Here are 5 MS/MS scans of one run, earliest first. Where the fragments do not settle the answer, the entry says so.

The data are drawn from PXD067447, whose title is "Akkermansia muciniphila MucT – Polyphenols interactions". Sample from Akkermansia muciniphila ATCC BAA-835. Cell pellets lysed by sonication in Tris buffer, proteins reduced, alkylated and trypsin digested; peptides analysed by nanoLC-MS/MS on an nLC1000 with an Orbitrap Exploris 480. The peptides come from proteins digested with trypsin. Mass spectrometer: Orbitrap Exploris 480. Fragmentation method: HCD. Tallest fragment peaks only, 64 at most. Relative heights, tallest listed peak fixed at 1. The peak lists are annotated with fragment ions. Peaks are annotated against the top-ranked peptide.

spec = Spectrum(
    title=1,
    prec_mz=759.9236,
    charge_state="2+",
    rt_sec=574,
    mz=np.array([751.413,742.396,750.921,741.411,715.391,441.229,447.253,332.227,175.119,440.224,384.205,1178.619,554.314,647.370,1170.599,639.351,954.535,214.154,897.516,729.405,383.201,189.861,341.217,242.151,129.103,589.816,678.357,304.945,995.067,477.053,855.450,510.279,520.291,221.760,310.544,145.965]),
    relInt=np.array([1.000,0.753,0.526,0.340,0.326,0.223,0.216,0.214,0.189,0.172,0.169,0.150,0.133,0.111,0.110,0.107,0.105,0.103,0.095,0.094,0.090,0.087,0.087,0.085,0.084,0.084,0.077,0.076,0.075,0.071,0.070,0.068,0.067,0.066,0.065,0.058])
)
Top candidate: none found
Measured neutral mass: 1517.833 Da

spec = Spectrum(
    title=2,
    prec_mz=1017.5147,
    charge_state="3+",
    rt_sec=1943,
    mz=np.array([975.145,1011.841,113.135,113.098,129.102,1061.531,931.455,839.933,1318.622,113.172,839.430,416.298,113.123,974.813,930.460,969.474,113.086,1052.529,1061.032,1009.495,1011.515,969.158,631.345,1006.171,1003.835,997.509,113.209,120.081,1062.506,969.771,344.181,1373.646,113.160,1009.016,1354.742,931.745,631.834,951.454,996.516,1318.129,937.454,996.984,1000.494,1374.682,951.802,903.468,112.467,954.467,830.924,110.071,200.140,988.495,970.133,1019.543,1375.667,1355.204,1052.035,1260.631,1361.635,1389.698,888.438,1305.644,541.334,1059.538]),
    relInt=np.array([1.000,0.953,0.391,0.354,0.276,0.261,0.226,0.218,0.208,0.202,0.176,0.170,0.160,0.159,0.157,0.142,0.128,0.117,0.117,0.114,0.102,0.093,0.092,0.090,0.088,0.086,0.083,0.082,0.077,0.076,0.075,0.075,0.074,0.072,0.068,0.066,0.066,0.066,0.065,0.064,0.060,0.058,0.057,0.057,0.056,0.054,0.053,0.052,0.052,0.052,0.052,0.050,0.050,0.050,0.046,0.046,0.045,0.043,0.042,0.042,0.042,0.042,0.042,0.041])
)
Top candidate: unknown
Measured neutral mass: 3049.522 Da

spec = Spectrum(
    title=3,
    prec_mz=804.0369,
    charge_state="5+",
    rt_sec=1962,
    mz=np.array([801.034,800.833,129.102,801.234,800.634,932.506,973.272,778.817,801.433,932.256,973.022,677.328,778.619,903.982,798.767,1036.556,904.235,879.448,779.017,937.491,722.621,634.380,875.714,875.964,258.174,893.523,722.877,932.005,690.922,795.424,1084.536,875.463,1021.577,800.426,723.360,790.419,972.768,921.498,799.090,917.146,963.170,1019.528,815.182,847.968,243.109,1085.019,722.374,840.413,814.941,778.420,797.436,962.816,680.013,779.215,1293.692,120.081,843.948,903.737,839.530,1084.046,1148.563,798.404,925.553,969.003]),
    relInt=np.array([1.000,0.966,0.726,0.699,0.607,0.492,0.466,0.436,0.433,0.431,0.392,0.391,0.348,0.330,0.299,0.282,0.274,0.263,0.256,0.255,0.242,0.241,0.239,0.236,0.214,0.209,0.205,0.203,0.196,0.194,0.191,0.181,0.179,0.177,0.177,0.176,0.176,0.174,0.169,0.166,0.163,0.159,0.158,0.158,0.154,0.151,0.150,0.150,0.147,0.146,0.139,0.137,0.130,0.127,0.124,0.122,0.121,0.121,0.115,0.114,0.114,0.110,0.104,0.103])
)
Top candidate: unassigned
Measured neutral mass: 4015.148 Da

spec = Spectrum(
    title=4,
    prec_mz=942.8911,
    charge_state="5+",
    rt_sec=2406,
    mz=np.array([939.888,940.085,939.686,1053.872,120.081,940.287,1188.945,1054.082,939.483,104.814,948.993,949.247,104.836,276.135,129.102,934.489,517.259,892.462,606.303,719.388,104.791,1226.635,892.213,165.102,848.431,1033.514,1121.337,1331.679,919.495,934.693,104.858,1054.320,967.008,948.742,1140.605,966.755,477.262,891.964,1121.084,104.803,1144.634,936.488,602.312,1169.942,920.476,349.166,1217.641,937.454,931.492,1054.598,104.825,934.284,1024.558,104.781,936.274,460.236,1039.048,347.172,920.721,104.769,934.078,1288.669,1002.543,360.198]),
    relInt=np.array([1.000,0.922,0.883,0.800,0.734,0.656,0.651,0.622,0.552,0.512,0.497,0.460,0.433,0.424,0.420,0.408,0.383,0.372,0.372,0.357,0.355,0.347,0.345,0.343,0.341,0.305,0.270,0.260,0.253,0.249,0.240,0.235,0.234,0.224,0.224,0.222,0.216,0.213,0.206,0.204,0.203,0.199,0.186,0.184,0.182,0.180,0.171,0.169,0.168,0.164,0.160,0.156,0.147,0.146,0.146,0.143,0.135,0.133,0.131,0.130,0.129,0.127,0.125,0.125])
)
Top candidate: unassigned
Measured neutral mass: 4709.419 Da

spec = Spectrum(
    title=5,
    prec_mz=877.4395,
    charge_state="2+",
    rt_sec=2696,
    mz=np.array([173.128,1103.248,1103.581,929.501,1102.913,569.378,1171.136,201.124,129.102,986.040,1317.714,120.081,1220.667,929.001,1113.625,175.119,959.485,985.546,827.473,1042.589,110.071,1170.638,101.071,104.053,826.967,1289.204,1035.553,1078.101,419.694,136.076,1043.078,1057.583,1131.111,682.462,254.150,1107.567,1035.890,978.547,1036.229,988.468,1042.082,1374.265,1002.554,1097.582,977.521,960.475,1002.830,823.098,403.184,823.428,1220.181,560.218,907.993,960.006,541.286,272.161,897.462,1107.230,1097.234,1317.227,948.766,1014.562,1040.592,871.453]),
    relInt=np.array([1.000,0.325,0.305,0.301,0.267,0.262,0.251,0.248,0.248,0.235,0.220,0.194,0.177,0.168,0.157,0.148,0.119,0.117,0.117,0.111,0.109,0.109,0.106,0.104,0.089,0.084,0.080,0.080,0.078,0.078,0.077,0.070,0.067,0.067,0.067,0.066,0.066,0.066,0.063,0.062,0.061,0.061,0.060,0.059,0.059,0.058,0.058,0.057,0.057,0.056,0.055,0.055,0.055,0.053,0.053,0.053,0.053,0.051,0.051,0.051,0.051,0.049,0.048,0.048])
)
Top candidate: unknown
Measured neutral mass: 1752.864 Da